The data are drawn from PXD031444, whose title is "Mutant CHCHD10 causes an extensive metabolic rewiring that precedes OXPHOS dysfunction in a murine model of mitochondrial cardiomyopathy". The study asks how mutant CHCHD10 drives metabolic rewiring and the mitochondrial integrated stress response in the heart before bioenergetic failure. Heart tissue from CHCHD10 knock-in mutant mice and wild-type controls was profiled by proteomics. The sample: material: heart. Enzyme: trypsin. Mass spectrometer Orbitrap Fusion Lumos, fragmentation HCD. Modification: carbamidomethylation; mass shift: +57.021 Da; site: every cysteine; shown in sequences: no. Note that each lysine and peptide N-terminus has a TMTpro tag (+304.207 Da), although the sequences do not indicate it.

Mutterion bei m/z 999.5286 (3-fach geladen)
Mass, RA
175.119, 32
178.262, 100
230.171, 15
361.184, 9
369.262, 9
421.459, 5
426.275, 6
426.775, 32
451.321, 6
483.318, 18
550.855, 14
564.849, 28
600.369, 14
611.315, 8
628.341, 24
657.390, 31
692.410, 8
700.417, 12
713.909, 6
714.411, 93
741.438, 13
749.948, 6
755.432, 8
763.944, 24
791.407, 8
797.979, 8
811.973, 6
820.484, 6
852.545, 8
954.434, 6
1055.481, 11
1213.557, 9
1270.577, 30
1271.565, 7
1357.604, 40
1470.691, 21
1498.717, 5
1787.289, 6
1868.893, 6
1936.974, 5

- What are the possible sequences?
  KDLYANNVLSGGTTM(+31.99)YPGIADR
Match probability: 90%

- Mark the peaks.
  y1 175.119
y3 361.184
b1^2+ 369.262
b2^2+ 426.775
b3^2+ 483.318
b4^2+ 564.849
b5^2+ 600.369
y6-17 611.315
y6 628.341
b6^2+ 657.390
b7^2+ 714.411
b8-17^2+ 755.432
b8^2+ 763.944
y7 791.407
b9-17^2+ 811.973
b9^2+ 820.484
b2 852.545
y8 954.434
y9 1055.481
y11 1213.557
y12 1270.577
y13 1357.604
y14 1470.691
y18 1868.893

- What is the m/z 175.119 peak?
  mz=175.119; ion=y1; description=the last residue (R), charge 1+

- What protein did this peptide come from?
  Actin, aortic smooth muscle (Acta2, P62737), residues 293 to 314 (not unique: other genes encoding it, 3).

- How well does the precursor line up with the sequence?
  The calculated m/z is 999.5263, so the error is +2.3 ppm.